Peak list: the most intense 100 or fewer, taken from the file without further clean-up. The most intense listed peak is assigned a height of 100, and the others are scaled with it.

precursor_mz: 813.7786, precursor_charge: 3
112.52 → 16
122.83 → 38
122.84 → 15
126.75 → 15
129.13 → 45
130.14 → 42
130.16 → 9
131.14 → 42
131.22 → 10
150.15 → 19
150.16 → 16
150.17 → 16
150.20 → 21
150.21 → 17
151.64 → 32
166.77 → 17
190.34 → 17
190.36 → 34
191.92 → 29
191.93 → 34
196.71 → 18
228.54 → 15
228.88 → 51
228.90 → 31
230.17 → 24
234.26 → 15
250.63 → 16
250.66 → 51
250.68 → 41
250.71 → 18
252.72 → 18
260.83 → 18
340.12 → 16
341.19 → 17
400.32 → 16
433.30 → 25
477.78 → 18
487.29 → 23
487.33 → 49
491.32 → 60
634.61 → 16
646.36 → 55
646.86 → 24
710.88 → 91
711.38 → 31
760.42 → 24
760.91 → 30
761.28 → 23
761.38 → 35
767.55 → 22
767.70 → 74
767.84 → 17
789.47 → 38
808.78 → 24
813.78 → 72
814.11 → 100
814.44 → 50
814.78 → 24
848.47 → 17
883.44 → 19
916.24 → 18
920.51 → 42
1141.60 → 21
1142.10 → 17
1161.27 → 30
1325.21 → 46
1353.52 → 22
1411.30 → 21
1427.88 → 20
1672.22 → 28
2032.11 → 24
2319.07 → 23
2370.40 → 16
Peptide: [TMT6plex]-K[TMT6plex]QENFADEVMDQIK[TMT6plex]G 90%
Molecular formula: C98[13C]12H178N23[15N]3O33S; Precursor error: +2.3 ppm; Backbone bonds with an ion: 6 of 14; Protein's organism: Lacticaseibacillus rhamnosus; Order not fixed by the main ion series: K1-D7, Q12-I13, K14-G15
Assigned peaks: 814.11 precursor^3+i, 710.88 b8^2, 813.78 precursor^3, 646.36 b7^2, 814.44 precursor^3+2i, 129.13 tag reporter, 131.14 tag reporter, 920.51 y6, 130.14 tag reporter, 789.47 y5, 711.38 b8^2+i, 760.91 b9^2+i, 433.30 y2, 646.86 b7^2+i, 760.42 b9^2, 814.78 precursor^3+3i, 230.17 tag ion, 883.44 b11^2

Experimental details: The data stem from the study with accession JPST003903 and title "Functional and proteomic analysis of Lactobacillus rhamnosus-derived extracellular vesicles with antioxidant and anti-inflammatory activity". The sample was obtained from Lacticaseibacillus rhamnosus. Vesicles lysed in 8 M urea, reduced with DTT, alkylated with iodoacetamide, trypsin digested, C18 desalted, TMT 6-plex labelled and pooled; nano-LC on PepMap C18 50 cm, 180 min gradient, Orbitrap Exploris 480. Conditions of this sample: strain: BS-Pro-8 (KCTC 15876BP); material: bacterial vesicles (extracellular vesicles and cell-derived vesicles, pooled); method: TMT 6-plex, nano-LC C18, Orbitrap Exploris 480; tmt channels: extracellular vesicles and cell-derived vesicles. Proteolytic enzyme: trypsin. MS/MS fragmentation: HCD.